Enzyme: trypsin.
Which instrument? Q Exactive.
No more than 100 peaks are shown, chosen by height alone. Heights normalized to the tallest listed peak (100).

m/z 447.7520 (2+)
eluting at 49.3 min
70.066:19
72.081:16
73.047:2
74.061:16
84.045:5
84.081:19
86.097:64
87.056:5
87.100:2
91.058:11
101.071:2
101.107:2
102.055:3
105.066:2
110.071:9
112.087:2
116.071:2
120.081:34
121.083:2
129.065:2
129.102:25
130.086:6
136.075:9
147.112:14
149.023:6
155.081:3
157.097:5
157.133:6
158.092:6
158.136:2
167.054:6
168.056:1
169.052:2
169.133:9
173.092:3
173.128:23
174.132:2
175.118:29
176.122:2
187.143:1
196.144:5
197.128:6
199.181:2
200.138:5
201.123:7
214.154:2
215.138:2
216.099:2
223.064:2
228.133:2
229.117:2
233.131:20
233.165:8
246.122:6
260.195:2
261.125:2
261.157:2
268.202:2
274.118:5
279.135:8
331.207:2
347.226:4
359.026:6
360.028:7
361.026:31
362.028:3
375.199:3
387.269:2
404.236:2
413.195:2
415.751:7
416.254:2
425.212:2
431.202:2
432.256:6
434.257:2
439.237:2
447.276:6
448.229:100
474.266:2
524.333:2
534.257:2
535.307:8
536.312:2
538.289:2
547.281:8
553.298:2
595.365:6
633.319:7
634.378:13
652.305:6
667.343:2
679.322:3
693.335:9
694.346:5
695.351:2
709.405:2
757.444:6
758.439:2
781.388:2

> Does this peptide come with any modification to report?
Yes, specifically oxidation on M1.

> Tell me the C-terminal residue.
K (lysine).

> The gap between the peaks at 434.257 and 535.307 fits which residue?
Subtraction gives 101.050, which matches the residue mass of threonine (T) (101.048).

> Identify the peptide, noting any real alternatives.
M[+15.9949]IVTSSLK - 99%

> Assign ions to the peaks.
{"72.081": "imm V", "74.061": "imm T", "84.081": "imm K-NH3", "86.097": "imm L/I", "87.100": "imm L/I 13C", "101.107": "imm K", "129.102": "y1-H2O", "130.086": "y1-NH3", "147.112": "y1", "197.128": "b2-CH4SO", "233.131": "a2", "260.195": "y2", "261.125": "b2", "347.226": "y3", "415.751": "p-CH4SO 2+", "416.254": "p-CH4SO 2+ 13C", "434.257": "y4", "439.237": "p-NH3 2+", "535.307": "y5", "536.312": "y5 13C", "634.378": "y6"}

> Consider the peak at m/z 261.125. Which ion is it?
That's b2 at m/z 261.125, in other words the first 2 residues (MI), charge 1+.

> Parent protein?
Triacylglycerol lipase 4 (TGL4, P36165), residues 633 to 640.

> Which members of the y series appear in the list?
y1, y2, y3, y4, y5 and y6.

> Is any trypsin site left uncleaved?
No site was missed.